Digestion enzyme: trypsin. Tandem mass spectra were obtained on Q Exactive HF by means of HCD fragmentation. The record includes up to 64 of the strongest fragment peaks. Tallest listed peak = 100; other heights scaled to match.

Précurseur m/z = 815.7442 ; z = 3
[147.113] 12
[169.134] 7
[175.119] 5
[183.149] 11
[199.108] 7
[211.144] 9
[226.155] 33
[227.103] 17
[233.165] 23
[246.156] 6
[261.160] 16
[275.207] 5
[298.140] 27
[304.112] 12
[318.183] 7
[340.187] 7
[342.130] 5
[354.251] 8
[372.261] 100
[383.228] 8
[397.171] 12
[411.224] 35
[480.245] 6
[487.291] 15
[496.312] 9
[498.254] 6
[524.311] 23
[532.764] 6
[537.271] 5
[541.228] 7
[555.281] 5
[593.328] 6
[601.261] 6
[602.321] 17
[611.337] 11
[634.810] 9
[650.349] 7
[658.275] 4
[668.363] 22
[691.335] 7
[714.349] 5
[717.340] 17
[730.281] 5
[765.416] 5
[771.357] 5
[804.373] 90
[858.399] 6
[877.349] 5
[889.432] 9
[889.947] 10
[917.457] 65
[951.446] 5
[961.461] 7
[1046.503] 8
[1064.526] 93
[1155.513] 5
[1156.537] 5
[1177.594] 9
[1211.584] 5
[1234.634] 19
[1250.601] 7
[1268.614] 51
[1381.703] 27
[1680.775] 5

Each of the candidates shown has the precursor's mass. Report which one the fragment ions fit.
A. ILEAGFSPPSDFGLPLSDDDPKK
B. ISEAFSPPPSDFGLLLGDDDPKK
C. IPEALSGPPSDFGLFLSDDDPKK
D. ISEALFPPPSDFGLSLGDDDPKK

Answer: C (IPEALSGPPSDFGLFLSDDDPKK).

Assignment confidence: 0.98
What each peak is: 147.11 y1, 183.15 a2, 199.11 internal PE-CO, 211.14 b2, 226.16 internal PK, 227.10 internal PE, 233.17 internal LF-CO, 261.16 internal LF, 275.21 y2, 298.14 internal PEA, 318.18 internal FGL, 340.19 b3, 354.25 y3-H2O, 372.26 y3, 383.23 a4, 397.17 internal PPSD, 411.22 b4, 487.29 y4, 496.31 a5, 498.25 internal PEALS, 524.31 b5, 532.76 y9^2, 555.28 internal PEALSG, 593.33 b6-H2O, 601.26 internal PPSDFG, 602.32 y5, 611.34 b6, 650.35 b7-H2O, 668.36 b7, 717.34 y6, 765.42 b8, 804.37 y7, 889.43 y16^2, 917.46 y8, 961.46 y18^2, 1046.50 b11-H2O, 1064.53 b11, 1177.59 y10, 1211.58 b12, 1234.63 y11, 1250.60 b13-H2O, 1268.61 b13, 1381.70 b14